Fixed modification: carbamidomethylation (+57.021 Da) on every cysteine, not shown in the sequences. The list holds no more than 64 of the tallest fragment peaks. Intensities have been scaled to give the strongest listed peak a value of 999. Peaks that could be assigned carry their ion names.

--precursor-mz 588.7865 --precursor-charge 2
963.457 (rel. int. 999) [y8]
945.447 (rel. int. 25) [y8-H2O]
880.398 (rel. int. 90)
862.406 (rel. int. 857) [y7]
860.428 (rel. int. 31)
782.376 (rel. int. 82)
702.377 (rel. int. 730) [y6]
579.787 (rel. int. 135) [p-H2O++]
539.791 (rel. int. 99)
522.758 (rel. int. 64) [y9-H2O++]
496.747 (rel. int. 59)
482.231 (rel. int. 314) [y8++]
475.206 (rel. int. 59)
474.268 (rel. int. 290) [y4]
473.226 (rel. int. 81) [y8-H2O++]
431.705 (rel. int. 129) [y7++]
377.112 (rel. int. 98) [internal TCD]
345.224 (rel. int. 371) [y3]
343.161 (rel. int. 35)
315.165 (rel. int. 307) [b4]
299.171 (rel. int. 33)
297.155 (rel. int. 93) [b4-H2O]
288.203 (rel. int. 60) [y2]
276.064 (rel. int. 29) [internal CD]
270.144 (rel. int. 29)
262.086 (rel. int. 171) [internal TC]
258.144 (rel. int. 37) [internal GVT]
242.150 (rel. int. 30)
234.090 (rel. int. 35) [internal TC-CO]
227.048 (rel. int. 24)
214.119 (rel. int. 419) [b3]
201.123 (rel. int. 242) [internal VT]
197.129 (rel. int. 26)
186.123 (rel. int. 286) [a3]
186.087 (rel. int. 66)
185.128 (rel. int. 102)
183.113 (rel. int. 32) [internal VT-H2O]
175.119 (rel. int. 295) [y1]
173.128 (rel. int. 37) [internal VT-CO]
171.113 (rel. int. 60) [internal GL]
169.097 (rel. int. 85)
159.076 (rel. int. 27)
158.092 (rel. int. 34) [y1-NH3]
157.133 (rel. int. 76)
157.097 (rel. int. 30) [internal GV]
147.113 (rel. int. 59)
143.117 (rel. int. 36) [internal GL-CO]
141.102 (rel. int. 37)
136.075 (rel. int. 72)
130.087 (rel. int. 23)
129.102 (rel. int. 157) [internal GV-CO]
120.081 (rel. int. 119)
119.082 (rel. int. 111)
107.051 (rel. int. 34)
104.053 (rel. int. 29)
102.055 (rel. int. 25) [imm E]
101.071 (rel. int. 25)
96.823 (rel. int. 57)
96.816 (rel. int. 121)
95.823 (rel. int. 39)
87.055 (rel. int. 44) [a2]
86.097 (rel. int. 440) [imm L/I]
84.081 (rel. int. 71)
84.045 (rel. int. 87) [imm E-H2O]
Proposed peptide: GGVTCDLEGLR
Confidence in the match: 99%
Elemental formula: C47H81N15O18S
Calculated monoisotopic mass: 1175.5605 Da
Matched intensity: 80%
Bond coverage: 7 of 10
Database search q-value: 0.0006
Neutral mass: 1175.558 Da
Residues whose order the peaks leave open: G1-V3, D6-L7

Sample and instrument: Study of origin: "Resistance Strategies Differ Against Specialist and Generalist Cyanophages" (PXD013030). Sample conditions: organism: Synechococcus; treatment: cyanophage infection. Enzyme used for proteolysis: trypsin. The spectra come from Q Exactive, and fragmentation was by HCD.